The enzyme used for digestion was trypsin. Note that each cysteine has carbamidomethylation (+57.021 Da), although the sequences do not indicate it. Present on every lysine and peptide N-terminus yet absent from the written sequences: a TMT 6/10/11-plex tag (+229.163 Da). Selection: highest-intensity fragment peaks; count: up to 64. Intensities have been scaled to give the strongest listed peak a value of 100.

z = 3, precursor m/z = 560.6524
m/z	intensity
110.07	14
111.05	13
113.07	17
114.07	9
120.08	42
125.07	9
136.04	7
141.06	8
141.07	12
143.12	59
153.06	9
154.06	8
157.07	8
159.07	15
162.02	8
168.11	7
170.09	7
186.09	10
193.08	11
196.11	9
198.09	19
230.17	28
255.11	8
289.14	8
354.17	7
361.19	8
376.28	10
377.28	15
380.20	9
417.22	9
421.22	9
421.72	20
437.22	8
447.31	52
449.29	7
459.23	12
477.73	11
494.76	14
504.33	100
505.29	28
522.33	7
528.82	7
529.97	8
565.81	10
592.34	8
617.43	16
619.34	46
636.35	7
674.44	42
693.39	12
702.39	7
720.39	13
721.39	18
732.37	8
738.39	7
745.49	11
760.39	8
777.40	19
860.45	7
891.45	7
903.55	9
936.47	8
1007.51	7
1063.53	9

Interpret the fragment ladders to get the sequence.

Precursor m/z 560.6524, charge 3+, neutral mass 1678.935 Da.

y series, C-terminal end first, starting from the mass of water plus a proton (19.018):
y1 376.28: +357.26 = K(+229.16)
y2 447.31: +71.03 = A
y3 504.33: +57.02 = G
y4 617.43: +113.10 = L/I
y5 674.44: +57.01 = G
y6 745.49: +71.05 = A
y8 903.55: +158.06 = possibly A + S, or G + T (order not shown)
Step from the final y ion to the whole peptide (MH+): 776.39 = a gap, not read here

b ladder, starting at 1.007 for a proton, read from the N-terminus:
b(n) 505.29: +504.28 = possibly F + Q, after taking off the terminal +229.16 (order not shown)
b(n) 619.34: +114.05 = N
b(n) 720.39: +101.05 = T
b(n) 777.40: +57.01 = G
b(n) 1063.53: +286.13 = a gap, not read here

Sequence with mass gaps: <504.28>NTG<158.06>AGLGAK. L is written for L/I.

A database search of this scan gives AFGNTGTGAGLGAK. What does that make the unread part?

The gap of 504.28 is [+229.1629]-AFG, calculated 504.290.
The gap of 158.06 is TG, calculated 158.069.
Whole peptide: calculated 1678.941 Da, measured 1678.935.

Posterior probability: 99%
Fragment ions: 376.28 (y1); 447.31 (y2); 504.33 (y3); 617.43 (y4); 674.44 (y5); 745.49 (y6); 903.55 (y8); 505.29 (b3); 619.34 (b4); 720.39 (b5); 777.40 (b6); 1063.53 (b10); 760.39 (b6-NH3); 860.45 (b7-H2O); 186.09 (int(GAG)); 120.08 (imm(F)); 230.17 (tag ion)